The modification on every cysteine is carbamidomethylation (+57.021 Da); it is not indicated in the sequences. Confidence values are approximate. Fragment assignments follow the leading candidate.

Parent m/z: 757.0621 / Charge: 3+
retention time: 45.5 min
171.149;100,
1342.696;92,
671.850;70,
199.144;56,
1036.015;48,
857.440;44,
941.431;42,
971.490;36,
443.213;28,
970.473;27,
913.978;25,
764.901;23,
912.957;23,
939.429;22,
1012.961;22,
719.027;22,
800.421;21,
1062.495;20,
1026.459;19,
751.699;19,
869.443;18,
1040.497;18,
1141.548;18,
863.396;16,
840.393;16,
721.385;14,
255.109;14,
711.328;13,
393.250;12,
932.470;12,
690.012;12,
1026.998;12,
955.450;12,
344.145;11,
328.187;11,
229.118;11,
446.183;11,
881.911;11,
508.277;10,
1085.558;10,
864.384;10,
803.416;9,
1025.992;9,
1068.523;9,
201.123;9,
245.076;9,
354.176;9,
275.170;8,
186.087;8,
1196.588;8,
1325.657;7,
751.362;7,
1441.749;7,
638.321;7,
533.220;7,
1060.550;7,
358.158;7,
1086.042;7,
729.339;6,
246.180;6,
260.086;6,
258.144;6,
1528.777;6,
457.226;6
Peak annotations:
171.149 a2+
186.087 int NA
199.144 b2+
201.123 int VE-CO
229.118 int VE
245.076 int ED
258.144 y2-NH3+
275.170 y2+
328.187 b3+
344.145 int VED
358.158 int EDI
443.213 b4+
457.226 int VEDI
671.850 y12++
721.385 y13++
764.901 y14++
800.421 y15++
803.416 y7+
857.440 y16++
913.978 y17++
932.470 y8+
971.490 y18++
1026.998 y19-H2O++
1036.015 y19++
1060.550 y9+
1085.558 y20++
1325.657 y12-NH3+
1342.696 y12+
1441.749 y13+
1528.777 y14+
Proposed sequence: VVEDINASVPNAKESAEQLQK
Confidence in the match: 99%
Next best: -
Mods: none
Intensity explained: 60%
Species: Nasonia vitripennis
Neutral mass: 2268.164 Da
Probably mixed in: GSDLTVTSDVNYSR/2 at m/z 757.36, with b3+ 260.086, y5+ 638.321, y8+ 941.431, y9+ 1040.497, y10+ 1141.548

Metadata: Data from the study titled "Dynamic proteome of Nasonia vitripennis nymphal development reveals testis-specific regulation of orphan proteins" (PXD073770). organism=Nasonia vitripennis. The sample was digested using trypsin. The spectra were recorded on Q Exactive HF.